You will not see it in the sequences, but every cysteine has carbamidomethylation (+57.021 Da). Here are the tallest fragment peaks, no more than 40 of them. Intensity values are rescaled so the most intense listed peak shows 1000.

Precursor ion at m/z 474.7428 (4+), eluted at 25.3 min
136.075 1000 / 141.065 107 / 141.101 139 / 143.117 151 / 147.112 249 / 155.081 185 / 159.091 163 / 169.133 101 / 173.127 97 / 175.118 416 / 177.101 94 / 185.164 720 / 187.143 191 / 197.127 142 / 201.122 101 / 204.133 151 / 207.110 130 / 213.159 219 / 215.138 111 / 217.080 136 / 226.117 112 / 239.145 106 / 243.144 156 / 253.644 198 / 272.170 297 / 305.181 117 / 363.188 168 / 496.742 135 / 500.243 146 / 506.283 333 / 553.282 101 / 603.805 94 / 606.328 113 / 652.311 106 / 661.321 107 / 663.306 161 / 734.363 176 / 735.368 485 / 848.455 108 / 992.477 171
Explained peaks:
y1+ +K: 147.112
y3+ +SE: 363.188
y4+ +H: 500.243
y5+ +Y: 663.306
y8+ +SNK: 992.477
y8++: 496.742
y9++ +L: 553.282
y10++ +T: 603.805
y11++ +D: 661.321
b2+ +LV: 213.159
y11-H2O++: 652.311
a2+: 185.164
int. LS-CO: 173.127
int. TL-CO: 187.143
int. TL-H2O: 197.127
int. LS: 201.122
int. TL: 215.138
int. DT: 217.080
int. NK: 243.144
immonium Y: 136.075
Sequences that fit: {"LVQAYDTLSNKYHSEK": "99%"}
Calculated mass: 1894.9425 Da
Mass error: -0.2 ppm
Backbone bonds with an ion: 9 of 15
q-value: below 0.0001
Taxon: Phaeodactylum tricornutum
Precursor neutral mass: 1894.942 Da

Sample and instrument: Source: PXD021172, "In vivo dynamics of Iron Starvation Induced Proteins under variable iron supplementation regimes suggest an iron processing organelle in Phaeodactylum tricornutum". Organism: Phaeodactylum tricornutum. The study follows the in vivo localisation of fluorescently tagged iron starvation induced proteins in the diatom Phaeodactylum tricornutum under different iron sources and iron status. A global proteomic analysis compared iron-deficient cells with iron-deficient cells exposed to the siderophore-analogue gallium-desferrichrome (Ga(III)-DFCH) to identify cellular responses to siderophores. Sample details: material: cells. The peptides result from digestion with trypsin. Run on Q Exactive Plus.